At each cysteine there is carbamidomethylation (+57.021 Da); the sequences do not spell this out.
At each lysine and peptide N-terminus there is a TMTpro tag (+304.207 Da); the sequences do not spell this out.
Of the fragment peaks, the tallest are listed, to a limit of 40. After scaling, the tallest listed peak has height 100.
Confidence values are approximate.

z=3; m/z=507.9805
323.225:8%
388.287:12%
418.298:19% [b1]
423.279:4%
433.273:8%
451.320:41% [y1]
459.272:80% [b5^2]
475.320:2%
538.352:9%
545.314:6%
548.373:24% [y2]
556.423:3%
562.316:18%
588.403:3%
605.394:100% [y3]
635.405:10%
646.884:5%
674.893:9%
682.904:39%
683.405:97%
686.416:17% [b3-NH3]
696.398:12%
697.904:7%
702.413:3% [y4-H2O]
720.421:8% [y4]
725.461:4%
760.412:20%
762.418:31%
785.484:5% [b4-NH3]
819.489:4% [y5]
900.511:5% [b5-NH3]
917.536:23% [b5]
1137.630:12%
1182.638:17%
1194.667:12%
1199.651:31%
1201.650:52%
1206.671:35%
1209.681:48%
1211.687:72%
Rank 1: LERVDGPK
Estimated confidence: very high
Modified residues: only the fixed ones; Molecular formula: C55[13C]14H118N14[15N]4O19; Calculated monoisotopic mass: 1520.9172 Da; Matched intensity: 36%; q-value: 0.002

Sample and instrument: Species of origin: Homo sapiens. Experimental condition: run type: fraction series; extract: whole proteome (no phospho-enrichment); tmt channels: vehicle (DMSO) or ALK inhibitor (AL1), monoculture or coculture with fibroblasts, 4 replicates each; fraction: 15. Digestion was done with trypsin. Data acquired on Q Exactive.